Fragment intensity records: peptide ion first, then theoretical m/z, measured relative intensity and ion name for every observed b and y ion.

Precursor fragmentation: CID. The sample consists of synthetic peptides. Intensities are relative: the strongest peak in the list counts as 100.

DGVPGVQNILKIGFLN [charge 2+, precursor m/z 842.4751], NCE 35
246.145 = 1% <y2>
272.124 = 1% <b3>
369.177 = 1% <b4>
393.213 = 1% <y3>
426.198 = 1% <b5>
450.235 = 3% <y4>
459.295 = 1% <y8++>
525.267 = 2% <b6>
561.319 = 1% <b11++>
563.319 = 6% <y5>
580.345 = 1% <y10++>
617.861 = 1% <b12++>
646.372 = 1% <b13++>
653.325 = 2% <b7>
658.390 = 1% <y12++>
691.414 = 11% <y6>
706.917 = 100% <y13++>
719.906 = 6% <b14++>
756.451 = 3% <y14++>
767.368 = 4% <b8>
776.448 = 14% <b15++>
784.962 = 2% <y15++>
804.498 = 10% <y7>
880.452 = 6% <b9>
917.582 = 2% <y8>
993.536 = 9% <b10>
1031.625 = 5% <y9>
1121.631 = 6% <b11>
1159.683 = 5% <y10>
1234.715 = 11% <b12>
1258.752 = 1% <y11>
1291.737 = 2% <b13>
1315.773 = 1% <y12>
1412.826 = 4% <y13>
1438.805 = 3% <b14>
1551.889 = 1% <b15>

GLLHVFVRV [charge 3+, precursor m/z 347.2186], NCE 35
118.086 = 1% <y1>
171.113 = 8% <b2>
187.132 = 1% <y3++>
211.132 = 1% <b4++>
260.666 = 1% <y4++>
274.187 = 1% <y2>
284.197 = 1% <b3>
310.200 = 1% <y5++>
334.200 = 1% <b6++>
373.256 = 1% <y3>
378.729 = 2% <y6++>
383.734 = 1% <b7++>
421.256 = 1% <b4>
435.271 = 100% <y7++>
461.785 = 1% <b8++>
491.813 = 1% <y8++>
520.324 = 1% <y4>
619.393 = 1% <y5>
667.393 = 1% <b6>
756.452 = 1% <y6>

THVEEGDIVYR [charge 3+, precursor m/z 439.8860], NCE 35
169.595 = 1% <y2++>
175.119 = 28% <y1>
219.129 = 10% <y3++>
239.114 = 2% <b2>
275.671 = 41% <y4++>
298.637 = 1% <b5++>
327.148 = 4% <b6++>
333.184 = 8% <y5++>
338.182 = 100% <y2>
361.695 = 6% <y6++>
384.662 = 38% <b7++>
426.217 = 2% <y7++>
437.251 = 2% <y3>
467.225 = 15% <b4>
490.738 = 83% <y8++>
540.272 = 1% <y9++>
550.335 = 21% <y4>
572.269 = 3% <b10++>
596.267 = 6% <b5>
608.801 = 1% <y10++>
653.289 = 9% <b6>
665.362 = 3% <y5>
722.383 = 1% <y6>
768.316 = 81% <b7>
881.400 = 18% <b8>
980.468 = 1% <y8>